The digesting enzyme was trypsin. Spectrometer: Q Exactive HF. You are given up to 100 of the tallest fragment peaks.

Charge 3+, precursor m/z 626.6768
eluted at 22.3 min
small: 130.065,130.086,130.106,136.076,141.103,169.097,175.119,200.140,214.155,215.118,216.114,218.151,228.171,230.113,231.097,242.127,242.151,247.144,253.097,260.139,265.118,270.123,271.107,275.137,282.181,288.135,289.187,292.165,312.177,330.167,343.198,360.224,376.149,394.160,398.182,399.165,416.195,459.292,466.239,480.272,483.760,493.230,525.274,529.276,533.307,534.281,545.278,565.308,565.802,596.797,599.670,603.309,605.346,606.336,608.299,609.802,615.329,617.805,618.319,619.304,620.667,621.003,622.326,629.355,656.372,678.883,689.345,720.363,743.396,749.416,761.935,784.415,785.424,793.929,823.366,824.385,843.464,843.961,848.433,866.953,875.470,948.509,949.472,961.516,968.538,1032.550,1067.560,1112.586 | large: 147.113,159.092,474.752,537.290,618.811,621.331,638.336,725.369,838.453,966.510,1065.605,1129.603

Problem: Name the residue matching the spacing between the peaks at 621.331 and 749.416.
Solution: The spacing of 128.085 matches lysine (K), whose residue mass is 128.095.

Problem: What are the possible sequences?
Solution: KYTEVKPALQNMVSAAK
Conf.: high, 99%

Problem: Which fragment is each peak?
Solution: y1 147.11, y2 218.15, y3 289.19, y6 606.34, y7 720.36, y8 848.43, y9 961.52, y10 1032.55, y11 1129.60, y11++ 565.31, y12++ 629.36, y13++ 678.88, y14++ 743.40, y15++ 793.93, y16++ 875.47, b2 292.17, b5 621.33, b6 749.42, y1-NH3 130.09, y2-H2O 200.14, y11-NH3 1112.59, y15-NH3++ 785.42, y16-NH3++ 866.95, b2-NH3 275.14, b5-H2O 603.31, prec-H2O+++ 620.67, prec-NH3+++ 621.00, int. SAA 230.11, int. PAL 282.18, int. TEV 330.17, int. YTE-H2O 376.15, int. YTE 394.16, int. YTEV 493.23, imm Y 136.08

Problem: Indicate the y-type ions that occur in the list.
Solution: y1, y2, y3, y6, y7, y8, y9, y10, y11, y12, y13, y14, y15 and y16.

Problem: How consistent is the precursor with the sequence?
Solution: Calculated m/z 626.6766 implies an error of +0.3 ppm.

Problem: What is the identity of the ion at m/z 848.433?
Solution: The ion at m/z 848.433 is y8, corresponding to the last 8 residues (QNMVSAAK), charge 1+.